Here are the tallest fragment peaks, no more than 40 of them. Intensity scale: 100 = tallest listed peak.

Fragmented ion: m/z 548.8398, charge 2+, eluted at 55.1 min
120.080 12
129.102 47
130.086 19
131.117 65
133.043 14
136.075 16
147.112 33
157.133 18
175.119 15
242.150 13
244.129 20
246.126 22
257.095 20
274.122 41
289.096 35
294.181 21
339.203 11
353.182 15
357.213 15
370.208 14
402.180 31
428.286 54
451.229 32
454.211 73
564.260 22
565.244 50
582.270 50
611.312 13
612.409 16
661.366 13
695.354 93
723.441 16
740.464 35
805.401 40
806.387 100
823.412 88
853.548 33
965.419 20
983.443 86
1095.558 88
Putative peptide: DKIQALPAIK - secure, 99%
Cleavages seen: 5 of 9
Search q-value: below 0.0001
Precursor neutral mass: 1095.665 Da
Ions assigned:
120.080 12 unknown
129.102 47 y1-H2O+
130.086 19 y1-NH3+
131.117 65 unknown
133.043 14 unknown
136.075 16 unknown
147.112 33 y1+
157.133 18 unknown
175.119 15 unknown
242.150 13 unknown
244.129 20 b2+
246.126 22 unknown
257.095 20 unknown
274.122 41 unknown
289.096 35 unknown
294.181 21 unknown
339.203 11 b3-H2O+
353.182 15 unknown
357.213 15 b3+
370.208 14 unknown
402.180 31 unknown
428.286 54 y4+
451.229 32 unknown
454.211 73 unknown
564.260 22 unknown
565.244 50 unknown
582.270 50 unknown
611.312 13 unknown
612.409 16 y6+
661.366 13 unknown
695.354 93 unknown
723.441 16 y7-NH3+
740.464 35 y7+
805.401 40 unknown
806.387 100 unknown
823.412 88 unknown
853.548 33 y8+
965.419 20 unknown
983.443 86 unknown
1095.558 88 unknown
Another precursor seems to contribute: LC(cam)QLQC(cam)FK, charge 2, m/z 548.77; its peaks: 274.122 (b2+); 294.181 (y2+); 402.180 (b3+); 454.211 (y3+); 582.270 (y4+); 695.354 (y5+); 823.412 (y6+); 983.443 (y7+)

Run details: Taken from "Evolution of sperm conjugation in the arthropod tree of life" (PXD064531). Sample details: organism: Cuerna striata; material: spermatostyles (pooled from several males); extract: SDS-PAGE gel slice, in-gel tryptic digest; fraction: gel slice 4. The protein sample was treated with trypsin for digestion. Analysis was carried out on Orbitrap Fusion Lumos.